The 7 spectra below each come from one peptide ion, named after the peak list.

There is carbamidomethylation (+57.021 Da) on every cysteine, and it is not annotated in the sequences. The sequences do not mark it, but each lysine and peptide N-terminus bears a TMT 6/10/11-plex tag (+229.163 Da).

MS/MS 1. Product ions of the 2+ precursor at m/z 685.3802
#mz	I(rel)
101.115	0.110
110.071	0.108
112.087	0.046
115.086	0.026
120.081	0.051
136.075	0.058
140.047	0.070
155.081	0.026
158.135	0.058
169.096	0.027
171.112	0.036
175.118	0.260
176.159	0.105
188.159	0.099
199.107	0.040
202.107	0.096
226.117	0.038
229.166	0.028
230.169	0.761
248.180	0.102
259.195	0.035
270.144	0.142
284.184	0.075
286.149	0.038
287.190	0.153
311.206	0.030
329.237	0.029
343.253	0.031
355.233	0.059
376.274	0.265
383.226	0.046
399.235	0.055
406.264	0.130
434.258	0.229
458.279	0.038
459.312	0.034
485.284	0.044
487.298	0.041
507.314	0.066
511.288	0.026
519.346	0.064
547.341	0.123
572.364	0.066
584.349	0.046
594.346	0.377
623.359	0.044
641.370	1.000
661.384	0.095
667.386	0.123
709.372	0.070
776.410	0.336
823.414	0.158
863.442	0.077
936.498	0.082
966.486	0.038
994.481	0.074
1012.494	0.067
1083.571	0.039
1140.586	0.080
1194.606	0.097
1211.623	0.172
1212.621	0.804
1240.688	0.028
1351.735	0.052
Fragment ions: 376.274 [y1]; 507.314 [y2]; 594.346 [y3]; 709.372 [y4]; 823.414 [y5]; 936.498 [y6]; 1083.571 [y7]; 287.190 [b1]; 434.258 [b2]; 547.341 [b3]; 661.384 [b4]; 776.410 [b5]; 863.442 [b6]; 994.481 [b7]; 259.195 [a1]; 406.264 [a2]; 519.346 [a3]; 966.486 [a7]; 120.081 [Imm-F]; 230.169 [tag ion]
Interpretation: GFINDSMK - 0.99
Precursor mass error: -1.4 ppm
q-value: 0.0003
From protein: EF-hand domain-containing protein (NEMVEDRAFT_v1g201060, A7RRJ4)

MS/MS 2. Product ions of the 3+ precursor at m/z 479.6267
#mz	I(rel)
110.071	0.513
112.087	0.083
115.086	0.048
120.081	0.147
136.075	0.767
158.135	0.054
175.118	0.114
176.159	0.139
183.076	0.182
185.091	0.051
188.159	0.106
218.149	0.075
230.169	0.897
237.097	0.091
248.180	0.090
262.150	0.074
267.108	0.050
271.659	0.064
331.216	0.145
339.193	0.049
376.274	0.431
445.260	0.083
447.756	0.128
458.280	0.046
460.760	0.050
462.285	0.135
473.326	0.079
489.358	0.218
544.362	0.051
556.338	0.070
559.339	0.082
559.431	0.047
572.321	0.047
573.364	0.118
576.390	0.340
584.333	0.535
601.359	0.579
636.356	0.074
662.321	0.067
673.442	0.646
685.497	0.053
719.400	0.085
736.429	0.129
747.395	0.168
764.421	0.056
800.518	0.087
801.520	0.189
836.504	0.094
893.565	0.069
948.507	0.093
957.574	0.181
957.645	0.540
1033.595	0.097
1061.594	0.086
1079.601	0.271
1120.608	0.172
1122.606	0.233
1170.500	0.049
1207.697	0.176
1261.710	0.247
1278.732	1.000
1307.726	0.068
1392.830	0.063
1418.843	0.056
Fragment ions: 376.274 [y1]; 489.358 [y2]; 576.390 [y3]; 673.442 [y4]; 836.504 [y5]; 331.216 [b1]; 445.260 [b2]; 601.359 [b3]; 764.421 [b4]; 948.507 [b6]; 1061.594 [b7]; 584.333 [b3-NH3]; 747.395 [b4-NH3]; 573.364 [a3]; 736.429 [a4]; 1033.595 [a7]; 112.087 [Imm-R-NH3]; 136.075 [Imm-Y]; 230.169 [tag ion]
Interpretation: TNRYPSLK - 0.99
Precursor mass error: +2.1 ppm
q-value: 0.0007
From protein: 60S ribosomal protein L29 (NEMVEDRAFT_v1g240524, A7RTA1)

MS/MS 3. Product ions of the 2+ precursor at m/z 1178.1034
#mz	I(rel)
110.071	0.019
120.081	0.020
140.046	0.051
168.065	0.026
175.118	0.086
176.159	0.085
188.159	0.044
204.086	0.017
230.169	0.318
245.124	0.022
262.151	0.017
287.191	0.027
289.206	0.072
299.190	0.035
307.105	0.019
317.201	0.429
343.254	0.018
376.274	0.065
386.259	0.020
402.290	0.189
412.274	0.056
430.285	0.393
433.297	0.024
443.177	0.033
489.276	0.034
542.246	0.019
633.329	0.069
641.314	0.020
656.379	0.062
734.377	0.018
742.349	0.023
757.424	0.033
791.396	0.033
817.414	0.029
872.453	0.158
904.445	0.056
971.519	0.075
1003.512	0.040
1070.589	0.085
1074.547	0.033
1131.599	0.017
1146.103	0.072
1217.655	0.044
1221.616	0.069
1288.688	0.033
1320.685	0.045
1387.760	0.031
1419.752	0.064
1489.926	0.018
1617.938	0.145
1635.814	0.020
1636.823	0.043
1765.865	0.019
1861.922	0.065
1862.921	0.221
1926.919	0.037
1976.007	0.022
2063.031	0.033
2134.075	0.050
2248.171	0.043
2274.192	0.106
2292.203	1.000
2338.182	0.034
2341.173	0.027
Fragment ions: 175.118 [y1]; 262.151 [y2]; 489.276 [y5]; 633.329 [y7]; 734.377 [y8]; 317.201 [b1]; 430.285 [b2]; 656.379 [b4]; 757.424 [b5]; 872.453 [b6]; 971.519 [b7]; 1070.589 [b8]; 1217.655 [b9]; 1288.688 [b10]; 1387.760 [b11]; 245.124 [y2-NH3]; 817.414 [y9-CH4SO]; 904.445 [y10-CH4SO]; 1003.512 [y11-CH4SO]; 1074.547 [y12-CH4SO]; 1221.616 [y13-CH4SO]; 1320.685 [y14-CH4SO]; 1419.752 [y15-CH4SO]; 1861.922 [y19-CH4SO]; 412.274 [b2-H2O]; 289.206 [a1]; 402.290 [a2]; 1146.103 [precursor-CH4SO++]; 443.177 [int. PETD]; 542.246 [int. PETDV]; 641.314 [int. PETDVV]; 120.081 [Imm-F]; 230.169 [tag ion]
Interpretation: SLPETDVVFAVSM(+15.99)TGSGGLSR - 0.99
Precursor mass error: -2.9 ppm
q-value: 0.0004
From protein: VWFA domain-containing protein (NEMVEDRAFT_v1g207953, A7S7E3)

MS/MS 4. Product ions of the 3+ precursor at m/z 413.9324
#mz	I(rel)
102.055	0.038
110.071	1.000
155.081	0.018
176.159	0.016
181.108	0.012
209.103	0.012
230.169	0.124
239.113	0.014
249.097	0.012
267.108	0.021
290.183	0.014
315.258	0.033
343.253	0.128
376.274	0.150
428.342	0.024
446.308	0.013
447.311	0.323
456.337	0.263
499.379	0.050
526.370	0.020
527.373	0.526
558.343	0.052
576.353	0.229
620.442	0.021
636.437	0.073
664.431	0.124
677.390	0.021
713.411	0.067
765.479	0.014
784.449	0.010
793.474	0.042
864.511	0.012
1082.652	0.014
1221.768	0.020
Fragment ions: 376.274 [y1]; 447.311 [y2]; 576.353 [y3]; 713.411 [y4]; 784.449 [y5]; 343.253 [b1]; 456.337 [b2]; 527.373 [b3]; 664.431 [b4]; 793.474 [b5]; 864.511 [b6]; 558.343 [y3-H2O]; 315.258 [a1]; 428.342 [a2]; 499.379 [a3]; 636.437 [a4]; 765.479 [a5]; 181.108 [int. AH-CO]; 209.103 [int. AH]; 239.113 [int. HE-CO]; 249.097 [int. HE-H2O]; 267.108 [int. HE]; 102.055 [Imm-E]; 110.071 [Imm-H]; 230.169 [tag ion]
Interpretation: LLAHEAK - 0.99
Precursor mass error: +0.1 ppm
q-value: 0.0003
From protein: Delta(3,5)-Delta(2,4)-dienoyl-CoA isomerase, mitochondrial (NEMVEDRAFT_v1g114223, A7SDI6)

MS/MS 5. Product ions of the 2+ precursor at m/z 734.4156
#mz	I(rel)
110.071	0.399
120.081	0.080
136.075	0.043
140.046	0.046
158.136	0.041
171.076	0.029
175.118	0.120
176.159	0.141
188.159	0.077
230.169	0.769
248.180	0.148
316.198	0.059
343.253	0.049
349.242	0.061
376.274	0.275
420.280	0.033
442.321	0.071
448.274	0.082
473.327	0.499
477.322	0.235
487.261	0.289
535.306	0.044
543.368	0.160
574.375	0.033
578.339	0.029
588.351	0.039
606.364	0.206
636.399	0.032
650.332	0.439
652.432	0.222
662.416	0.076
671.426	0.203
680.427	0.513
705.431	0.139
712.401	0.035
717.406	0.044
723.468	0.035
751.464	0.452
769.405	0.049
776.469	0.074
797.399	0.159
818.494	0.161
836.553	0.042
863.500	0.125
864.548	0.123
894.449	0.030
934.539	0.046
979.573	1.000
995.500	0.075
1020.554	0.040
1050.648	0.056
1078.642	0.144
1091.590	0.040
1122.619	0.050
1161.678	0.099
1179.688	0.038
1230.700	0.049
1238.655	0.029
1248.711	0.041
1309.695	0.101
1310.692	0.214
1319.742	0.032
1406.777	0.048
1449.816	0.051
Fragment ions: 376.274 [y1]; 473.327 [y2]; 574.375 [y3]; 671.426 [y4]; 818.494 [y5]; 1020.554 [y7]; 1091.590 [y8]; 448.274 [b2]; 535.306 [b3]; 650.332 [b4]; 797.399 [b5]; 894.449 [b6]; 995.500 [b7]; 349.242 [a1]; 420.280 [a2]; 769.405 [a5]; 120.081 [Imm-F]; 230.169 [tag ion]
Interpretation: FASDFPTPK - 0.99
Precursor mass error: -0.6 ppm
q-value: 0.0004

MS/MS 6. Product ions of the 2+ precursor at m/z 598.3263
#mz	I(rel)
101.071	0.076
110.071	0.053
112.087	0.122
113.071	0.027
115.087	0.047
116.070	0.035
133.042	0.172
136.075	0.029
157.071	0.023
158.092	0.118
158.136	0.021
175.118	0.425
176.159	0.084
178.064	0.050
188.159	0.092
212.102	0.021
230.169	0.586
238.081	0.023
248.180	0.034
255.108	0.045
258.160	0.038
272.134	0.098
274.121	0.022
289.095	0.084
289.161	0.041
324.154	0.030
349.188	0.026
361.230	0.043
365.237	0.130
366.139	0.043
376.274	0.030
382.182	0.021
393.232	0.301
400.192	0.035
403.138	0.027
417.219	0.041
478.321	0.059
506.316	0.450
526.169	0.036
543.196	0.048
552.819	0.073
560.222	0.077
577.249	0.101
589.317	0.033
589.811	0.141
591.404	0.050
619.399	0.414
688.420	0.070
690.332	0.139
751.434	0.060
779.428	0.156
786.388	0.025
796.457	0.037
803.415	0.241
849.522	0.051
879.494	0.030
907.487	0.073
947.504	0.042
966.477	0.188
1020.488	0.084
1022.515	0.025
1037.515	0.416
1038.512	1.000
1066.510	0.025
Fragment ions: 175.118 [y1]; 289.161 [y2]; 417.219 [y3]; 577.249 [y4]; 690.332 [y5]; 803.415 [y6]; 393.232 [b1]; 506.316 [b2]; 619.399 [b3]; 779.428 [b4]; 907.487 [b5]; 158.092 [y1-NH3]; 272.134 [y2-NH3]; 400.192 [y3-NH3]; 560.222 [y4-NH3]; 786.388 [y6-NH3]; 365.237 [a1]; 478.321 [a2]; 591.404 [a3]; 751.434 [a4]; 879.494 [a5]; 589.317 [precursor-H2O++]; 589.811 [precursor-NH3++]; 274.121 [int. IC]; 289.095 [int. CQ]; 403.138 [int. CQN]; 101.071 [Imm-Q]; 112.087 [Imm-R-NH3]; 133.042 [Imm-C(cam)]; 136.075 [Imm-Y]; 230.169 [tag ion]
Interpretation: YLICQNR - 0.99
Precursor mass error: -0.1 ppm
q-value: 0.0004
From protein: Fungal lipase-type domain-containing protein (NEMVEDRAFT_v1g203024, A7RW46)

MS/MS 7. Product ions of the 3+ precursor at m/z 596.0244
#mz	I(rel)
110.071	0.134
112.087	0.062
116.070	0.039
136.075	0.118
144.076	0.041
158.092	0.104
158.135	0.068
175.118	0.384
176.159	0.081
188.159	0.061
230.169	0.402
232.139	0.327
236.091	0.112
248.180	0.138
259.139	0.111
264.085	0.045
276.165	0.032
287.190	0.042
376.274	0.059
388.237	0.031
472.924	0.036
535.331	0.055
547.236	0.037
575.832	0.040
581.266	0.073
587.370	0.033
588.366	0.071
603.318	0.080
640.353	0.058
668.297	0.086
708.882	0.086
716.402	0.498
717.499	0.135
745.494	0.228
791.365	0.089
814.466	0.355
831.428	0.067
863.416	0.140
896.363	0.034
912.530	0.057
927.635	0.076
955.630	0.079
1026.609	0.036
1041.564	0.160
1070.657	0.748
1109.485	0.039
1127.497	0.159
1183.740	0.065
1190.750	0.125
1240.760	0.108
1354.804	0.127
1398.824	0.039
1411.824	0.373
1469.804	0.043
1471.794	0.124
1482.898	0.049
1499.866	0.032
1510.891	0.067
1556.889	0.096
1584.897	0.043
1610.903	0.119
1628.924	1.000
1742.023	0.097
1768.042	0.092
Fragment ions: 175.118 [y1]; 276.165 [y2]; 603.318 [y6]; 716.402 [y7]; 831.428 [y8]; 1041.564 [y10]; 1398.824 [y11]; 1499.866 [y12]; 287.190 [b1]; 388.237 [b2]; 745.494 [b3]; 955.630 [b5]; 1070.657 [b6]; 1183.740 [b7]; 1240.760 [b8]; 1354.804 [b9]; 1411.824 [b10]; 1510.891 [b11]; 158.092 [y1-NH3]; 259.139 [y2-NH3]; 717.499 [a3]; 927.635 [a5]; 1482.898 [a11]; 112.087 [Imm-R-NH3]; 230.169 [tag ion]
Interpretation: GTKPLDLGNGVTR - 0.99
Precursor mass error: -0.0 ppm
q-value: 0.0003
From protein: Fumarylacetoacetase (NEMVEDRAFT_v1g241460, A7RY01)

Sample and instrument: The sample derives from Nematostella vectensis. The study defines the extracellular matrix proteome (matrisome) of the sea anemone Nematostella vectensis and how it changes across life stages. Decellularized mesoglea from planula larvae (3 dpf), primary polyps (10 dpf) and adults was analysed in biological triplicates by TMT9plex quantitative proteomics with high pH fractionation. The digestion used trypsin. For these measurements the instrument was Q Exactive.